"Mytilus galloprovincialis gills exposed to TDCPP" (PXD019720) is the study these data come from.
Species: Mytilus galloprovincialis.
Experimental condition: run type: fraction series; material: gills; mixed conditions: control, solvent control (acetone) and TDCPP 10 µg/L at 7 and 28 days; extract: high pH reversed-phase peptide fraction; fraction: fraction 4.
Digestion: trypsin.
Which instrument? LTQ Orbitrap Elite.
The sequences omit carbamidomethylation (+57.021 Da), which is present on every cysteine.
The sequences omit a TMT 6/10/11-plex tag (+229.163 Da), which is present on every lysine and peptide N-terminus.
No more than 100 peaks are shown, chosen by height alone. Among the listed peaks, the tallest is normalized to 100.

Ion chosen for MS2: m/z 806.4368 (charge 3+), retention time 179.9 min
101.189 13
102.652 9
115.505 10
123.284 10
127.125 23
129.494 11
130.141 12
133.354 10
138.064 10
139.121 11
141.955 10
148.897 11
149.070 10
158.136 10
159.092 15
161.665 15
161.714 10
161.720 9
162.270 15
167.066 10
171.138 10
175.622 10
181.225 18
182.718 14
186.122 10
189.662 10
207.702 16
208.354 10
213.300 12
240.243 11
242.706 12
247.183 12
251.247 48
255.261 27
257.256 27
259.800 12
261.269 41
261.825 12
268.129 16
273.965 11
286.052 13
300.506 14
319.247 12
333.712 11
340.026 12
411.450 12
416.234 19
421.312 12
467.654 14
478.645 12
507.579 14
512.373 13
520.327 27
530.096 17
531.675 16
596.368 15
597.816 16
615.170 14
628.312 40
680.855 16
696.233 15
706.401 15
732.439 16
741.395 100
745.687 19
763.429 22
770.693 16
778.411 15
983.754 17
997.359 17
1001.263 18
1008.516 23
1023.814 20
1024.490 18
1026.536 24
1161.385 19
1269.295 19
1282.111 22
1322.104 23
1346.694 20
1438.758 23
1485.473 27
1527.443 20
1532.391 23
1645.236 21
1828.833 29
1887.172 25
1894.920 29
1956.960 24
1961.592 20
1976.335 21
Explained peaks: 520.327 y3 +GSK; 706.401 y4 +W; 763.429 y5 +G; 416.234 b2 +AD; 628.312 b4 +PD; 741.395 b5 +L; 1026.536 b8 +PST; 1008.516 b8-18; 159.092 W immonium; 127.125 tag reporter; 130.141 tag reporter
Assignment: ADPDLPSTVTVLDTGWGSK [90%]
Monoisotopic mass: 2416.2892 Da | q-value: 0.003 | Source protein: TraB domain-containing protein (MGAL_10B087120, A0A8B6BZW0) | Protein positions: 90-108 | Species: Mytilus galloprovincialis | Stretches of unproven order: A1-D2, P3-D4, P6-T8, V9-T14, G17-K19